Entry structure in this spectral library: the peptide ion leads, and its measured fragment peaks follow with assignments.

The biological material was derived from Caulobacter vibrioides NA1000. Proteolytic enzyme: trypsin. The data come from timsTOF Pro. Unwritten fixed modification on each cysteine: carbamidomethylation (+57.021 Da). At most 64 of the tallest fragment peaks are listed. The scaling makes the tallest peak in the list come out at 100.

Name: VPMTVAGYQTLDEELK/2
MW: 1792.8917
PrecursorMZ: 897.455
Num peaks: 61
260.193 2 y(2)
312.133 2
328.168 5 b(3)
330.148 4 internal PMT
346.182 1
352.210 1
358.158 1 internal LDE
401.220 1 a(4)
411.209 2 b(4)-H2O
429.211 2 b(4)
429.224 1
431.208 2
456.266 2
474.234 2
494.262 2
500.249 1 internal PMTVA
500.296 2
501.289 1
518.292 2 y(4)
519.288 2
528.283 7 b(5)
557.269 2
572.292 2
582.267 2
587.295 1
588.247 1
589.288 2 y(10)-H2O^2
592.318 1
599.321 6 b(6)
605.703 1
621.286 1
633.833 1
637.334 1
639.286 2
646.328 2
649.177 2
656.344 2 b(7)
677.776 1
686.328 2
703.836 1
707.349 2
719.818 2
780.631 2
792.417 2
799.386 2 y(14)^2
838.907 1 y(15)-H2O^2
888.445 1 parent-H2O^2
899.832 1
948.475 3
975.506 4 y(8)
1065.574 1
1077.356 1
1138.539 2
1195.569 1 y(10)
1195.607 8
1266.620 3 y(11)
1278.630 1
1366.717 1
1665.817 1
1694.835 15 y(15)
1793.900 100 parent
Estimated confidence: high

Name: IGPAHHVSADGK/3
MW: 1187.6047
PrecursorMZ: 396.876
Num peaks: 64
209.119 6
209.140 7
237.132 17
265.126 6
275.124 31
282.663 6
286.156 6
303.121 6
304.131 6
306.154 12 internal PAH
319.160 9 y(3)
324.179 5
328.148 5
335.183 14
335.192 10
341.675 10
346.160 22 internal AHH
363.173 6
364.182 6
369.203 8
374.159 11
375.194 7
390.199 9 y(4)
391.200 15 parent-NH3^3
402.190 13
406.221 6
413.187 5
415.220 24
426.211 9
445.230 17 internal AHHV
448.238 6
455.213 7
459.214 9 y(5)-H2O
461.235 21 y(9)^2
466.252 98
472.241 13
477.231 64 y(5)
478.249 6
482.236 6
500.237 24
504.267 6
509.763 27 y(10)^2
510.229 30
538.267 15 y(11)^2
546.273 14
558.287 11 y(6)-H2O
563.302 100
567.258 8
571.314 30
573.313 6
576.297 47 y(6)
584.281 10
599.306 23
647.288 24
713.357 96 y(7)
718.326 8
729.379 11
757.373 8
850.431 19 y(8)
851.412 16
872.404 24
885.420 12
897.440 6
921.455 23 y(9)
Estimated confidence: high